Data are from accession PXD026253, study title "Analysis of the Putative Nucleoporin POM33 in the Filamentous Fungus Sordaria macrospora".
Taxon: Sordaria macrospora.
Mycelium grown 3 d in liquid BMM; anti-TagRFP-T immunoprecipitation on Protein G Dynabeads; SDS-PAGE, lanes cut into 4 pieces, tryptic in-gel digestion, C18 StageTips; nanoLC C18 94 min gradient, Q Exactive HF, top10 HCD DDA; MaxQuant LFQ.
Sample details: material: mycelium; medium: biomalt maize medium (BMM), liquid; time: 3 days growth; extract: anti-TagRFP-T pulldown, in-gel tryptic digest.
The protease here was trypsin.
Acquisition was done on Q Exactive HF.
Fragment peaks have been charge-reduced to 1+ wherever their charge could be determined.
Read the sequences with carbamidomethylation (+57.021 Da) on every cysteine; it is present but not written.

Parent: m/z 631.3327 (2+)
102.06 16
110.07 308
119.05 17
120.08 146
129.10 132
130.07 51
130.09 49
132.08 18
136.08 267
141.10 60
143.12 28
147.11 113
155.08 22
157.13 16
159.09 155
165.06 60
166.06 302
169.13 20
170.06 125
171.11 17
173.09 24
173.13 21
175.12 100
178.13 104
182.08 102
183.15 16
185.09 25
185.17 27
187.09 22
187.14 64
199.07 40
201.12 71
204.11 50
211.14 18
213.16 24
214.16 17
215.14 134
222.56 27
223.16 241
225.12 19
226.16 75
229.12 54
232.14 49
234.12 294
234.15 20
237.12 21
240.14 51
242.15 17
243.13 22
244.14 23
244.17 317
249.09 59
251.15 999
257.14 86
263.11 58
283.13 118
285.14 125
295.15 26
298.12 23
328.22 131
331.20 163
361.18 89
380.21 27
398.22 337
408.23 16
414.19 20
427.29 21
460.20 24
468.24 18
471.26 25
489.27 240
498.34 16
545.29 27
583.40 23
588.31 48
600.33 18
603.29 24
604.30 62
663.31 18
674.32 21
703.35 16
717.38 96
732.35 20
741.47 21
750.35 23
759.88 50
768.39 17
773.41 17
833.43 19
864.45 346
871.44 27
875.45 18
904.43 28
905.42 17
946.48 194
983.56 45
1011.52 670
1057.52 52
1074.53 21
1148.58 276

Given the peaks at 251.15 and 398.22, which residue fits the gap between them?
gap=147.07; residue=phenylalanine (F); residue mass=147.07

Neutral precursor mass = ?
1260.651 Da, calculated as (m/z − 1.00728) × 2.

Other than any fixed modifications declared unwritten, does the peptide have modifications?
No reportable modification.

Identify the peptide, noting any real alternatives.
LHFFIDGTSPK - 99%

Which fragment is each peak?
251.15 [b2], 1011.52 [y9], 864.45 [y8], 398.22 [b3], 244.17 [y2], 110.07 [imm. H], 1148.58 [y10], 223.16 [a2], 489.27 [y5], 331.20 [y3], 120.08 [imm. F], 129.10 [y1-H2O], 285.14 [HF internal], 147.11 [y1], 717.38 [y7], 257.14 [HF-CO internal], 226.16 [y2-H2O], 201.12 [ID-CO internal], 604.30 [y6], 229.12 [ID internal], 130.09 [y1-NH3], 545.29 [b4], 380.21 [b3-H2O], 295.15 [FF internal], 185.09 [SP internal], 471.26 [y5-H2O], 408.23 [FFI internal]

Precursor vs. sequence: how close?
The theoretical m/z is 631.3324, which gives an error of +0.5 ppm.

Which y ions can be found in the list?
y1, y2, y3, y5, y6, y7, y8, y9 and y10.

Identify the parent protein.
GOLD domain-containing protein (SMACR_06179, A0A8S8ZTM1), residues 17 to 27.